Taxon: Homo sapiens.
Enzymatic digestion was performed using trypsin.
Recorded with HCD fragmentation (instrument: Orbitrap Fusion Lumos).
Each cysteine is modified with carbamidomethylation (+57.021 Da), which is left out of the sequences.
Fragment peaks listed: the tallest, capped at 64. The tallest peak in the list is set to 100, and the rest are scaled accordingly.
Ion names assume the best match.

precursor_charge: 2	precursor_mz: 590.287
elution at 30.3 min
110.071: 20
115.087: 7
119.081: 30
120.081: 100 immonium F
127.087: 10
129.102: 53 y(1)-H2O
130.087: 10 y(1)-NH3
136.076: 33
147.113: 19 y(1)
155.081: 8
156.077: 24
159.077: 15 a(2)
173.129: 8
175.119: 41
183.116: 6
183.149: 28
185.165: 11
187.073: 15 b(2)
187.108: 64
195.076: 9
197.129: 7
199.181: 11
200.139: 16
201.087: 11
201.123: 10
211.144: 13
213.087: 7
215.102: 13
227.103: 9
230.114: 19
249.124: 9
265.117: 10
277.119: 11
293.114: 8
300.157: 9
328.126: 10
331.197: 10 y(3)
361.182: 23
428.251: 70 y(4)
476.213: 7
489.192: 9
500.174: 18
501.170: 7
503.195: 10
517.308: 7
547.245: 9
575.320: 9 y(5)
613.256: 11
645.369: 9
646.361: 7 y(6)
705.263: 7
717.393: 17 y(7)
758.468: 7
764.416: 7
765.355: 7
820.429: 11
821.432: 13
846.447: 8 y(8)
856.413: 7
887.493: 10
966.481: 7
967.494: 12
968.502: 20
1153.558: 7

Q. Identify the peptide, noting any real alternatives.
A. DAFEAAFPPSK [99%]

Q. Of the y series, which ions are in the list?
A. y1, y3, y4, y5, y6, y7 and y8.

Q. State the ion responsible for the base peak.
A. m/z 120.081 is labelled immonium F, which refers to the immonium ion of phenylalanine.

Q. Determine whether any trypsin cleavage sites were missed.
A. Missed sites: 0.